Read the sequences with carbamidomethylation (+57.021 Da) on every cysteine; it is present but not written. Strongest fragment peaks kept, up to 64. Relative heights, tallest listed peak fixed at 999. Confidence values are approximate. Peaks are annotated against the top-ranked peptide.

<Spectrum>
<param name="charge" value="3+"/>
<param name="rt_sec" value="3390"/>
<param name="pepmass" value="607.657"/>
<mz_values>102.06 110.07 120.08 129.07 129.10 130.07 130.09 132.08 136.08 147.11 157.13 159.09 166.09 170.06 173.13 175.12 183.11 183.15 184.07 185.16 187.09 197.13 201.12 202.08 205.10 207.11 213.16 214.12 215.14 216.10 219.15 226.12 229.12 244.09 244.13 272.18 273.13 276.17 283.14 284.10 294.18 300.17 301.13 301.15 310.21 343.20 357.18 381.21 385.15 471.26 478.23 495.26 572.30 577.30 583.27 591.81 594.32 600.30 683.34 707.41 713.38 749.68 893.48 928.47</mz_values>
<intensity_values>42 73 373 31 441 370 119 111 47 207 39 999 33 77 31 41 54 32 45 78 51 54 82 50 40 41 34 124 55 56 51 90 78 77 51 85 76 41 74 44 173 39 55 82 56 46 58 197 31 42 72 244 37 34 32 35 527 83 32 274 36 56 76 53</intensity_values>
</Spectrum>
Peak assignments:
Imm-W	159.09
y5	594.32
y1-H2O	129.10
Imm-F	120.08
y6	707.41
y4	495.26
y1	147.11
y3	381.21
y2	294.18
internal VN	214.12
y1-NH3	130.09
internal WI-CO	272.18
b5	600.30
internal VNS	301.15
a2	201.12
b2	229.12
internal IV-CO	185.16
internal NE	244.09
internal NW-CO	273.13
y7	893.48
internal VNS-H2O	283.14
y4-NH3	478.23
internal NEL	357.18
internal TN	216.10
internal LT	215.14
internal NW	301.13
internal LT-H2O	197.13
b8	928.47
internal DK	244.13
internal NS	202.08
internal NS-H2O	184.07
Imm-E	102.06
b4	471.26
y2-H2O	276.17
internal WI	300.17
a5	572.30
b6	713.38
internal IV	213.16
y5-NH3	577.30
b5-NH3	583.27
ID: IDKNELTNWIVNSFK
Assignment confidence: 99%
Not ruled out: none found
Modified residues: none; Elemental formula: C83H129N21O25; Calculated mass: 1819.9468 Da; Backbone bonds with an ion: 11 of 14; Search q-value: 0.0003; Observed mass: 1819.949 Da; Order taken from the database: I1-D2, K3-N4, T7-N8

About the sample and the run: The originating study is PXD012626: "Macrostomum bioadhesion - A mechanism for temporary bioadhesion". The sample material stems from Macrostomum lignano. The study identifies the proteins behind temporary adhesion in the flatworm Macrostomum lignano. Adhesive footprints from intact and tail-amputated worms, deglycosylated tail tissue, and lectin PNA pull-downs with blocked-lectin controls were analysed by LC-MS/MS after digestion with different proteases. Recorded for this sample: strain: DV1. Proteins were proteolysed with trypsin. Instrument and fragmentation method: Q Exactive, HCD.